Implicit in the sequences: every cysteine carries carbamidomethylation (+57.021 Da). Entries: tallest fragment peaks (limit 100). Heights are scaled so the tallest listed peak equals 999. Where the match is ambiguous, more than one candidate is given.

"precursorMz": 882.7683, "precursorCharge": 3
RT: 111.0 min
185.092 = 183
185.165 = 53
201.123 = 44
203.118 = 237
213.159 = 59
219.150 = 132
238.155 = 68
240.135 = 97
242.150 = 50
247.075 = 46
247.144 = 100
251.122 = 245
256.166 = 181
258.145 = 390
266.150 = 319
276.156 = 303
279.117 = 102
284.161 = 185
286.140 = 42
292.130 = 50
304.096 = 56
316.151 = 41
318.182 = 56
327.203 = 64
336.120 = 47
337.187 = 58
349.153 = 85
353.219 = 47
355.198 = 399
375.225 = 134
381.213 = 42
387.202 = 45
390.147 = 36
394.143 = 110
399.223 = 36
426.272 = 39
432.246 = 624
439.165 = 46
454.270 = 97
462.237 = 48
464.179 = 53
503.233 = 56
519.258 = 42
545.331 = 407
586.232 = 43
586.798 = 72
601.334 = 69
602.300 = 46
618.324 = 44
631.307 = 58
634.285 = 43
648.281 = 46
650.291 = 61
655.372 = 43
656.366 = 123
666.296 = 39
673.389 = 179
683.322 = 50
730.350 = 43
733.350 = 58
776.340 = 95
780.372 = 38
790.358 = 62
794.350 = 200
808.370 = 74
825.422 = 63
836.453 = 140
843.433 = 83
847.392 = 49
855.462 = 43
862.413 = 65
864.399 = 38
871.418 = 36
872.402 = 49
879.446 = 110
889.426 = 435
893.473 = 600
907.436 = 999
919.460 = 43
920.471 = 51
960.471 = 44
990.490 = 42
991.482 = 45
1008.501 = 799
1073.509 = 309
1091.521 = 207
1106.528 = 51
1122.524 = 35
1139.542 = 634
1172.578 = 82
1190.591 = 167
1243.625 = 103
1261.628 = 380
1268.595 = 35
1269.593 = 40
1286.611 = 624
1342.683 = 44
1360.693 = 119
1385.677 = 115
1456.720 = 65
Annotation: 276.156 y2 +EK; 375.225 y3 +V; 432.246 y4 +G; 545.331 y5 +L; 673.389 y6 +Q; 836.453 y7 +Y; 893.473 y8 +G; 1008.501 y9 +D; 1139.542 y10 +M; 1286.611 y11 +F; 1385.677 y12 +V; 1456.720 y13 +A; 258.145 b3 +VGT; 462.237 b5 +FG; 519.258 b6 +G; 666.296 b7 +M[Oxidation]; 794.350 b8 +Q; 907.436 b9 +I; 1091.521 b11 +PS; 1190.591 b12 +V; 1261.628 b13 +A; 1360.693 b14 +V; 655.372 y6-H2O; 656.366 y6-NH3; 990.490 y9-H2O; 991.482 y9-NH3; 1122.524 y10-NH3; 1268.595 y11-H2O; 1269.593 y11-NH3; 240.135 b3-H2O; 387.202 b4-H2O; 648.281 b7-H2O; 730.350 b8-CH4SO; 776.340 b8-H2O; 843.433 b9-CH4SO; 889.426 b9-H2O; 1073.509 b11-H2O; 1172.578 b12-H2O; 1243.625 b13-H2O; 1342.683 b14-H2O; 879.446 a9; 185.092 internal PS; 219.150 internal VF-CO; 242.150 internal QI; 247.075 internal MD; 247.144 internal VF; 251.122 internal FM-CO; 266.150 internal PSV-H2O; 279.117 internal FM; 284.161 internal PSV; 286.140 internal GVE; 292.130 internal YQ; 304.096 internal MDG; 318.182 internal AVF; 336.120 internal DGY; 349.153 internal GYQ; 355.198 internal PSVA; 390.147 internal GGM[Oxidation]Q; 394.143 internal FMD; 399.223 internal LGVE; 454.270 internal PSVAV; 464.179 internal DGYQ; 601.334 internal PSVAVF
Proposed sequence: VGTFGGM[Oxidation]QIPSVAVFMDGYQLGVEK
Assignment confidence: high
PTMs: oxidation on M7
Monoisotopic mass: 2645.2869 Da
Precursor error: -1.5 ppm
Bonds covered: 19 of 24
Precursor neutral mass: 2645.283 Da

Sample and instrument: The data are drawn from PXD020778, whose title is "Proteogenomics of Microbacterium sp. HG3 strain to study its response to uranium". The sample was sourced from Microbacterium sp. Recorded for this sample: strain: HG3. The proteins were cleaved with trypsin. Spectra were acquired on Q Exactive HF.